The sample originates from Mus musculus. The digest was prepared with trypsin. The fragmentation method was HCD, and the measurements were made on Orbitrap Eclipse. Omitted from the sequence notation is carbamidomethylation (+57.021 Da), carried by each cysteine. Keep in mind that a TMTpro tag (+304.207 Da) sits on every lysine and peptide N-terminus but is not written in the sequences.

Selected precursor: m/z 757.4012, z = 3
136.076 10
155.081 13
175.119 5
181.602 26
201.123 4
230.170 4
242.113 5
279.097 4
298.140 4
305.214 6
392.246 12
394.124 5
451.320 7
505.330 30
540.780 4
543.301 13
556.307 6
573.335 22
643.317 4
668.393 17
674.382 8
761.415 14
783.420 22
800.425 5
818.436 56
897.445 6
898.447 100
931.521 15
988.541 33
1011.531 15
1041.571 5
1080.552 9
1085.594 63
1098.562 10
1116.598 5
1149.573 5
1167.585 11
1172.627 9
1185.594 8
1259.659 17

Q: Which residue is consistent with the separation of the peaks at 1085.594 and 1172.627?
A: Gap of 87.033 observed, consistent with residue mass 87.032 for serine (S).

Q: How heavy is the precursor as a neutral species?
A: 2269.182 Da; that is (m/z − 1.00728) times 3.

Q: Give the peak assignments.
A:
136.076 → imm. Y
155.081 → int PG
175.119 → y1
201.123 → int IS
242.113 → int SPG
279.097 → int YD
305.214 → cleaved tag
392.246 → b1
394.124 → int YDD
505.330 → b2
543.301 → y11++
556.307 → y5-NH3
573.335 → y5
668.393 → b3
674.382 → y6
761.415 → y7
783.420 → b4
800.425 → y8-H2O
818.436 → y8
898.447 → b5
931.521 → y9
988.541 → y10
1011.531 → b6
1080.552 → b7-H2O
1085.594 → y11
1098.562 → b7
1167.585 → b8-H2O
1172.627 → y12
1185.594 → b8
1259.659 → y13

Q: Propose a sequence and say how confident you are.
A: SIYDDISSPGLGSTPLTSR
Estimated confidence: almost certain, 99%
Runners-up: none close

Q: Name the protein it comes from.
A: Nucleoporin NUP35 (Nup35, Q8R4R6), residues 93 to 111.

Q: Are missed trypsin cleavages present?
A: Count: 0.

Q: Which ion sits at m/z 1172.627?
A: Ion y12 is the peak at m/z 1172.627: the last 12 residues (SPGLGSTPLTSR), charge 1+.

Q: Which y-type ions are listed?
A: y1, y5, y6, y7, y8, y9, y10, y11, y12 and y13.